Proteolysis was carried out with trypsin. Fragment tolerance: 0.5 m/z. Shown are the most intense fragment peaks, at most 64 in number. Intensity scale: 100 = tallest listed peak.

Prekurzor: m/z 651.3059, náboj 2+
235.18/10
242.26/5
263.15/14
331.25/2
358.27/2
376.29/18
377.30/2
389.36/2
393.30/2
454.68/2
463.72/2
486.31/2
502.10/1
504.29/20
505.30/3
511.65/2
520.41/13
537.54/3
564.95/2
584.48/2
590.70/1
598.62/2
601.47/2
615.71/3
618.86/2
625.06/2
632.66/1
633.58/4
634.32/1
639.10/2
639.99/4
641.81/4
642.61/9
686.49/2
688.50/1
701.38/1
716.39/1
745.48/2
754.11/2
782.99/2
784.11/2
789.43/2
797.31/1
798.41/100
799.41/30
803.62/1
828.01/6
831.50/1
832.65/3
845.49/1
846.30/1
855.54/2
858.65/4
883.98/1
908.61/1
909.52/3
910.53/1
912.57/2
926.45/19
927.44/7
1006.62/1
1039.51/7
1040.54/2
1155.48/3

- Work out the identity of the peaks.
  798.41: y6, 926.45: y7, 1039.51: y8, 520.41: y8++, 263.15: b2, 376.29: b3, 504.29: b4, 1155.48: b9, 909.52: y7-NH3, 358.27: b3-H2O, 235.18: a2, 642.61: precursor-H2O++, 377.30: b3 13C, 505.30: b4 13C, 799.41: y6 13C, 910.53: y7-NH3 13C, 927.44: y7 13C, 1040.54: y8 13C

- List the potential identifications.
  {"DFLQPDEFYK": "very high"}